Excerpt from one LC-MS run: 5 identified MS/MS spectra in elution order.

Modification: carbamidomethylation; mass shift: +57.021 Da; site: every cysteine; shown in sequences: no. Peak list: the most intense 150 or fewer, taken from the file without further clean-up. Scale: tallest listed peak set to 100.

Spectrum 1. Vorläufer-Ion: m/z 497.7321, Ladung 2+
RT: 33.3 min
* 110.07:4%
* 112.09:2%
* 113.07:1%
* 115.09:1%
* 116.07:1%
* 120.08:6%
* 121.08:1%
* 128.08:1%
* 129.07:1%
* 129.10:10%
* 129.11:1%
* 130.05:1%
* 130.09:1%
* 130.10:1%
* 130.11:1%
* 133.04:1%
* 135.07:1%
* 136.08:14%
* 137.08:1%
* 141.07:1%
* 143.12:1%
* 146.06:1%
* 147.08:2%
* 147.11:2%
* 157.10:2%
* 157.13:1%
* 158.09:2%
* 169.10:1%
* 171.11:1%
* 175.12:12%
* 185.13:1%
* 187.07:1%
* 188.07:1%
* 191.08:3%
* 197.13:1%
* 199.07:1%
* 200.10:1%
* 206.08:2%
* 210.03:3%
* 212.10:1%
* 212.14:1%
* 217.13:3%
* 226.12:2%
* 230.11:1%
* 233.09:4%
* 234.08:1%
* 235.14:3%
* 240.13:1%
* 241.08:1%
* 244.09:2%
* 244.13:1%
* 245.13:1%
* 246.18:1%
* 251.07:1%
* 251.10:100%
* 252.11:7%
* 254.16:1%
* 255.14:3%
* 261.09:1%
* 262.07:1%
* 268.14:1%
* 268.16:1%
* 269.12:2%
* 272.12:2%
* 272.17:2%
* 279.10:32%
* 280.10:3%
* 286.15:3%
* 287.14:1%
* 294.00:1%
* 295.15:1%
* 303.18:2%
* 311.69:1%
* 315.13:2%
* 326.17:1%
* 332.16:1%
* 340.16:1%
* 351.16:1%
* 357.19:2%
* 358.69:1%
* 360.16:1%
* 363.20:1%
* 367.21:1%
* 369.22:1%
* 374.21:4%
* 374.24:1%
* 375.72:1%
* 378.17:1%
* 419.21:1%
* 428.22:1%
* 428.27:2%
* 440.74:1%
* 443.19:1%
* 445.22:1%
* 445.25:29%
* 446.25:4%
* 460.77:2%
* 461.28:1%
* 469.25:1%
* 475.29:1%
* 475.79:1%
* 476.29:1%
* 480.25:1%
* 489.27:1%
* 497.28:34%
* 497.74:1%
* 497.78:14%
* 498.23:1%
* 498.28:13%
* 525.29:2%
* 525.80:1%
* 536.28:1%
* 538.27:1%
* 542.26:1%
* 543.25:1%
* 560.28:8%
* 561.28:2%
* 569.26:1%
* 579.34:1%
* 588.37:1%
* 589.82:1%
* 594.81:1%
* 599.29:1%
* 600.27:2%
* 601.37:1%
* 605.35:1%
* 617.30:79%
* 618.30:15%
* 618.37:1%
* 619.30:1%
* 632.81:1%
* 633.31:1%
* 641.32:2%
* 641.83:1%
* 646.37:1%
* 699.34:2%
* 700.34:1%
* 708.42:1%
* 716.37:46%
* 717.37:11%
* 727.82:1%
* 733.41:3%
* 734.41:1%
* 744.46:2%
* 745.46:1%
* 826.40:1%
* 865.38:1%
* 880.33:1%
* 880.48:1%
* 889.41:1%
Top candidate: DYVGDAAQR 99%
Chemical formula: C41H63N13O16; Mass error: -1.9 ppm; Protein's organism: Glycine max
What each peak is:
- 175.12: y1
- 303.18: y2
- 374.21: y3
- 445.25: y4
- 560.28: y5
- 617.30: y6
- 716.37: y7
- 358.69: y7(2+)
- 279.10: b2
- 378.17: b3
- 158.09: y1-17
- 286.15: y2-17
- 357.19: y3-17
- 428.22: y4-17
- 542.26: y5-18
- 543.25: y5-17
- 599.29: y6-18
- 600.27: y6-17
- 699.34: y7-17
- 261.09: b2-18
- 360.16: b3-18
- 251.10: a2
- 497.74: precursor(2+)
- 129.10: int(VG-28)
- 157.10: int(VG)
- 187.07: int(DA)
- 200.10: int(AQ)
- 244.09: int(GDA)
- 272.12: int(VGD)
- 315.13: int(GDAA)
- 112.09: immonium R-17
- 129.11: immonium R
- 136.08: immonium Y
- 137.08: immonium Y 13C
- 252.11: a2 13C
- 280.10: b2 13C
- 446.25: y4 13C
- 561.28: y5 13C
- 618.30: y6 13C
- 619.30: y6 13C2
- 700.34: y7-17 13C
- 717.37: y7 13C

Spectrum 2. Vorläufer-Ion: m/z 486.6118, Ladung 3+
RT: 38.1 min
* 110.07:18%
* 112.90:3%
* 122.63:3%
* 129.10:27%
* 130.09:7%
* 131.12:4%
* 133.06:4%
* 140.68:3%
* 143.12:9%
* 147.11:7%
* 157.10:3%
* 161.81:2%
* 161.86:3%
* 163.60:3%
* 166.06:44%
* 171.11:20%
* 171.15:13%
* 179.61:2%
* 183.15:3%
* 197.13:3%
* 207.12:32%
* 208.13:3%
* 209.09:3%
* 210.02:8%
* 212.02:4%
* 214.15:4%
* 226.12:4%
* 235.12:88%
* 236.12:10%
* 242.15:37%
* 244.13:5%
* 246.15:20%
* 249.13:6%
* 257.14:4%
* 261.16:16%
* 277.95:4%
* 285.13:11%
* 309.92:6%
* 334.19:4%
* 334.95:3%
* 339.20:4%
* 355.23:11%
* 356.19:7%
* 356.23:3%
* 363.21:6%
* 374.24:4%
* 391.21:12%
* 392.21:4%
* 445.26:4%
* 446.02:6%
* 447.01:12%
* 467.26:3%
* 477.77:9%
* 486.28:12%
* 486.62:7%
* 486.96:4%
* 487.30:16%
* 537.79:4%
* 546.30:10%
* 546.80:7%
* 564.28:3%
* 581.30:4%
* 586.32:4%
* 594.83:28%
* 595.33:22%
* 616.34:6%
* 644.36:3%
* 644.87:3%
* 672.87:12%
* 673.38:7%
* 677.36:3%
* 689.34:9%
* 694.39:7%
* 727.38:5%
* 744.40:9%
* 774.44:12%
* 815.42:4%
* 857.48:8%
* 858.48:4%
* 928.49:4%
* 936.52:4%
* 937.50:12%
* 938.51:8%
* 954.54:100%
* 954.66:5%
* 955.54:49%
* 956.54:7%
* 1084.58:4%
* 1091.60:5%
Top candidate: LGVPHPLQQNLNK 99%
Chemical formula: C65H108N20O18; Mass error: -1.0 ppm; Protein's organism: Glycine max
What each peak is:
- 147.11: y1
- 261.16: y2
- 374.24: y3
- 616.34: y5
- 744.40: y6
- 857.48: y7
- 954.54: y8
- 477.77: y8(2+)
- 1091.60: y9
- 546.30: y9(2+)
- 594.83: y10(2+)
- 644.36: y11(2+)
- 672.87: y12(2+)
- 171.11: b2
- 1084.58: b10
- 129.10: y1-18
- 130.09: y1-17
- 244.13: y2-17
- 356.23: y3-18
- 727.38: y6-17
- 937.50: y8-17
- 537.79: y9-17(2+)
- 586.32: y10-17(2+)
- 143.12: a2
- 334.19: int(VPH)
- 339.20: int(PLQ)
- 356.19: int(QNL)
- 391.21: int(GVPH)
- 445.26: int(PHPL)
- 467.26: int(PLQQ)
- 581.30: int(PLQQN)
- 694.39: int(PLQQNL)
- 110.07: immonium H
- 392.21: int(GVPH) 13C
- 546.80: y9(2+) 13C
- 595.33: y10(2+) 13C
- 644.87: y11(2+) 13C
- 673.38: y12(2+) 13C
- 858.48: y7 13C
- 938.51: y8-17 13C
- 955.54: y8 13C
- 956.54: y8 13C2

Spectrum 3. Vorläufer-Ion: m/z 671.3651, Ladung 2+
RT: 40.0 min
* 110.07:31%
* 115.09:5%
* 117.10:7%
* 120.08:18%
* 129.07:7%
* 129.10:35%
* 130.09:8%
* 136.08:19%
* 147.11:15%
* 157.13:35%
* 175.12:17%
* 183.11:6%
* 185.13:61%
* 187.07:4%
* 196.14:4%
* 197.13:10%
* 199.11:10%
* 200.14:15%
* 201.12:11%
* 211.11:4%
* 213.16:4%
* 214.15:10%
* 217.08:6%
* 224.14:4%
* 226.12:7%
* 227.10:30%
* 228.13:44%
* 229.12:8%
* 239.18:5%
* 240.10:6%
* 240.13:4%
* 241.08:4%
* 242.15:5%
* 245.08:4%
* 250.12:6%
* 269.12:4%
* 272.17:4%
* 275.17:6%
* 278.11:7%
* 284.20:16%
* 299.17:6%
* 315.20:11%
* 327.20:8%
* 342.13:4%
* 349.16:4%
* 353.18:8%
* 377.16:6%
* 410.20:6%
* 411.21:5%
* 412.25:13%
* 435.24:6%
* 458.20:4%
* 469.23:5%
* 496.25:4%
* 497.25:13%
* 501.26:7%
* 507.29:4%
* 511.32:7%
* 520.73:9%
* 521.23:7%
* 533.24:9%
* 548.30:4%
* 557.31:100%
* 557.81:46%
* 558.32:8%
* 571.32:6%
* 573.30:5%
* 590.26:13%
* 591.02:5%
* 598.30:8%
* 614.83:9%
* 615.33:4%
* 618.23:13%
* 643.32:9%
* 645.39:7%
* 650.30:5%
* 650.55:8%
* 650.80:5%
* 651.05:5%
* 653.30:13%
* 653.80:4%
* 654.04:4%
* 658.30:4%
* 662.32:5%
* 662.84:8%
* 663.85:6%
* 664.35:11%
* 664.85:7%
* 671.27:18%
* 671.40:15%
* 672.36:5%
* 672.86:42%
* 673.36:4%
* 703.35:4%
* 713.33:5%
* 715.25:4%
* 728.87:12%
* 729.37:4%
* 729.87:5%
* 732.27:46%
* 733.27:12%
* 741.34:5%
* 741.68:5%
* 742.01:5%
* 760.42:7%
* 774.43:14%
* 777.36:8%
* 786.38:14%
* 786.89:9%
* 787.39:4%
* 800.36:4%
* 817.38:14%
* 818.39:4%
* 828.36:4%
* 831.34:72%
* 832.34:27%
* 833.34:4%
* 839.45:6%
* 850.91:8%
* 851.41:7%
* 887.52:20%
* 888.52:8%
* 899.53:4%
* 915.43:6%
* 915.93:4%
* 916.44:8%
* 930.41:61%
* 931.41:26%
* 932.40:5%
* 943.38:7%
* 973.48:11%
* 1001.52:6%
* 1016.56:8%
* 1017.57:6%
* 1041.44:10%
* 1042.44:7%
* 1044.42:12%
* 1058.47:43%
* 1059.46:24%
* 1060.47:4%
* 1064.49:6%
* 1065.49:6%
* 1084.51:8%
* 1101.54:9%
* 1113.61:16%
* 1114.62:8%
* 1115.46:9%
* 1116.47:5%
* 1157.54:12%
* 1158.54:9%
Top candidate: IDPELEKEIGAK 99%
Chemical formula: C59H100N14O21; Mass error: -2.3 ppm
What each peak is:
- 147.11: y1
- 275.17: y3
- 645.39: y6
- 774.43: y7
- 887.52: y8
- 1016.56: y9
- 1113.61: y10
- 557.31: y10(2+)
- 614.83: y11(2+)
- 229.12: b2
- 129.10: y1-18
- 130.09: y1-17
- 200.14: y2-18
- 548.30: y10-18(2+)
- 211.11: b2-18
- 469.23: b8-17(2+)
- 201.12: a2
- 557.81: y10(2+) 13C
- 558.32: y10(2+) 13C2
- 615.33: y11(2+) 13C
- 888.52: y8 13C
- 1017.57: y9 13C
- 1114.62: y10 13C

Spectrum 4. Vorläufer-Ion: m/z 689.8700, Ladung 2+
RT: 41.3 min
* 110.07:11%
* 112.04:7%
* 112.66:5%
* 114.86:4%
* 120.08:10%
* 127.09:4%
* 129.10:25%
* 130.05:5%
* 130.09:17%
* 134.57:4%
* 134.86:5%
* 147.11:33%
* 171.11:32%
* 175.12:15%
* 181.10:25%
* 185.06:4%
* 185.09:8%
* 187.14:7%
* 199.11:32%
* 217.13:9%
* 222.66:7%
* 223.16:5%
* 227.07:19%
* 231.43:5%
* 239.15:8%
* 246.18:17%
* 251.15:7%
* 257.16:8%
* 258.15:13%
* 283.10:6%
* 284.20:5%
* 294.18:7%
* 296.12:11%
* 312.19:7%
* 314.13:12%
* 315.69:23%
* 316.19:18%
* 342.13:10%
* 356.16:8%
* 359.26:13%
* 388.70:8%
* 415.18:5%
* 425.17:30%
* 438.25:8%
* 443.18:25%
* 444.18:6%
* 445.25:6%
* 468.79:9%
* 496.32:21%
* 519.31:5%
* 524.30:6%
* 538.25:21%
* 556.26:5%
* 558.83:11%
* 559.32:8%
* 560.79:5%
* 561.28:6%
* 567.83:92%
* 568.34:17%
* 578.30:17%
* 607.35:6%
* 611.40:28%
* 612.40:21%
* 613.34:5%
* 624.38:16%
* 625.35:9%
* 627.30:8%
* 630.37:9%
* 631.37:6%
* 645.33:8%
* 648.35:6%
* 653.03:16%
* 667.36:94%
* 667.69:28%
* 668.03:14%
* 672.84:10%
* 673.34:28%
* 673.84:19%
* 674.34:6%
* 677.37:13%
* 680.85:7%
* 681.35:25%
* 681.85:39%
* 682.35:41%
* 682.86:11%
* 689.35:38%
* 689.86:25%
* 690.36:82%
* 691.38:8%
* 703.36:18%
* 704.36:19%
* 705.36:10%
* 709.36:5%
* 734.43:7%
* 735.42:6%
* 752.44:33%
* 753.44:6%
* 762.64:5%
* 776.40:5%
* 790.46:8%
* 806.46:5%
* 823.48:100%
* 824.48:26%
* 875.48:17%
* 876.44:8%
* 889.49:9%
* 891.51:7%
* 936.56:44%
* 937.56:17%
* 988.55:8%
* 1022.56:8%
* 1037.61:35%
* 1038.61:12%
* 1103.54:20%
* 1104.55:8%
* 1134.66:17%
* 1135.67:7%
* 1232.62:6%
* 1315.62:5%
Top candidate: [+42.0106]-SDPTLAQQHLVK 99%
Chemical formula: C60H99N17O20; Mass error: +0.2 ppm
What each peak is:
- 147.11: y1
- 246.18: y2
- 359.26: y3
- 496.32: y4
- 624.38: y5
- 752.44: y6
- 823.48: y7
- 936.56: y8
- 468.79: y8(2+)
- 1037.61: y9
- 519.31: y9(2+)
- 1134.66: y10
- 567.83: y10(2+)
- 625.35: y11(2+)
- 130.05: b1
- 342.13: b3
- 443.18: b4
- 556.26: b5
- 627.30: b6
- 1232.62: b11
- 129.10: y1-18
- 130.09: y1-17
- 607.35: y5-17
- 735.42: y6-17
- 806.46: y7-17
- 558.83: y10-18(2+)
- 559.32: y10-17(2+)
- 227.07: b2-18
- 425.17: b4-18
- 538.25: b5-18
- 314.13: a3
- 415.18: a4
- 681.35: precursor-17(2+)
- 171.11: int(PT-28)
- 181.10: int(PT-18)
- 199.11: int(PT)
- 223.16: int(HL-28)
- 251.15: int(HL)
- 294.18: int(PTL-18)
- 312.19: int(PTL)
- 110.07: immonium H
- 444.18: b4 13C
- 568.34: y10(2+) 13C
- 681.85: precursor-17(2+) 13C
- 682.35: precursor-17(2+) 13C2
- 682.86: precursor-17(2+) 13C3
- 753.44: y6 13C
- 824.48: y7 13C
- 937.56: y8 13C
- 1038.61: y9 13C
- 1135.67: y10 13C

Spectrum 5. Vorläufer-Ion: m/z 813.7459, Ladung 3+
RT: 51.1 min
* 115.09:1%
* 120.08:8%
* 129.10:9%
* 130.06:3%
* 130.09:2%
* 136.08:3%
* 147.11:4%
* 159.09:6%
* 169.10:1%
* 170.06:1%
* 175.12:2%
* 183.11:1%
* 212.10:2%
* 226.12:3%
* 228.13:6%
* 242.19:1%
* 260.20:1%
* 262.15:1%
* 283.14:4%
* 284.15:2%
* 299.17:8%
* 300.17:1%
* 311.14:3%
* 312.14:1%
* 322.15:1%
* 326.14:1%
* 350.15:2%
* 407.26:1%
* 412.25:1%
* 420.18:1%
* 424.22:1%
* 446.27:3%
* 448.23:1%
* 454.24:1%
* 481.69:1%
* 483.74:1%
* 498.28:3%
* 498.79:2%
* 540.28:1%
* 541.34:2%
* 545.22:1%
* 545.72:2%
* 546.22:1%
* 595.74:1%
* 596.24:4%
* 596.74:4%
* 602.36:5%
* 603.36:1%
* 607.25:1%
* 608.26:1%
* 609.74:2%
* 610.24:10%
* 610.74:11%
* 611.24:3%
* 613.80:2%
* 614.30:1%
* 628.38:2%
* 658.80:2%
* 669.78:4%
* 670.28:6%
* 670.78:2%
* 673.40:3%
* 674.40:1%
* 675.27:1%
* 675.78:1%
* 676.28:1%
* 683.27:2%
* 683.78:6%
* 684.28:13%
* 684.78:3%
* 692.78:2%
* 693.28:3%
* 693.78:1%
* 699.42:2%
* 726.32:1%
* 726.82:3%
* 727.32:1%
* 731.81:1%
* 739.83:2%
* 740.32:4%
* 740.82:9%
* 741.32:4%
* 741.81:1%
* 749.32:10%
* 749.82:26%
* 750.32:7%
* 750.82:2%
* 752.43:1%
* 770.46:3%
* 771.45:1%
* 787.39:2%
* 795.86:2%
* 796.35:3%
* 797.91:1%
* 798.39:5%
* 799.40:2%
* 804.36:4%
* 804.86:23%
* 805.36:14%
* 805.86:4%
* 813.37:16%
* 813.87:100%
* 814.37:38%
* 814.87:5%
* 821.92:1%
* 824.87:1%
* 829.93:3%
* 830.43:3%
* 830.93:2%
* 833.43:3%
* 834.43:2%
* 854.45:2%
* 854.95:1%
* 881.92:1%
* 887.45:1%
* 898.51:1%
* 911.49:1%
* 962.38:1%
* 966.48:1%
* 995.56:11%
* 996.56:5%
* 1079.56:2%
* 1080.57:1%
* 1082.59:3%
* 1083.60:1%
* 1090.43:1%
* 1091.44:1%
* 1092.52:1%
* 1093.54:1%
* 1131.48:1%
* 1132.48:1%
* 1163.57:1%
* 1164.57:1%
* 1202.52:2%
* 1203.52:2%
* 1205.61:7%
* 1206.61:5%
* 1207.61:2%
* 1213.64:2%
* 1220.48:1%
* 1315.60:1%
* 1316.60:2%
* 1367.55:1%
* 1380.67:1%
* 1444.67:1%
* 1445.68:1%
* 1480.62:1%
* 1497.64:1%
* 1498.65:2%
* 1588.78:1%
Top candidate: GDRLPMGAPALM[+15.9949]MSPQAASPGLVR 90%
Chemical formula: C103H175N31O31S3; Mass error: -3.0 ppm; Protein's organism: Glycine max
What each peak is:
- 175.12: y1
- 541.34: y5
- 628.38: y6
- 699.42: y7
- 770.46: y8
- 898.51: y9
- 995.56: y10
- 498.28: y10(2+)
- 1082.59: y11
- 1213.64: y12
- 798.39: b8
- 448.23: b9(2+)
- 966.48: b10
- 483.74: b10(2+)
- 1079.56: b11
- 540.28: b11(2+)
- 613.80: b12(2+)
- 1444.67: b14
- 752.43: y8-18
- 1380.67: b14-64
- 498.79: y10(2+) 13C
- 614.30: b12(2+) 13C
- 799.40: b8 13C
- 996.56: y10 13C
- 1080.57: b11 13C
- 1083.60: y11 13C

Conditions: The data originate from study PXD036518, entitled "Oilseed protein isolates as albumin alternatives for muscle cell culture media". Sample conditions: organism: Glycine max; material: soybean protein isolate; extract: alkaline extraction, acid precipitation, soluble at pH 7.2, ultrafiltration 3 kDa. The peptides result from digestion with trypsin. MS instrument: Orbitrap Exploris 480 | fragmentation: HCD.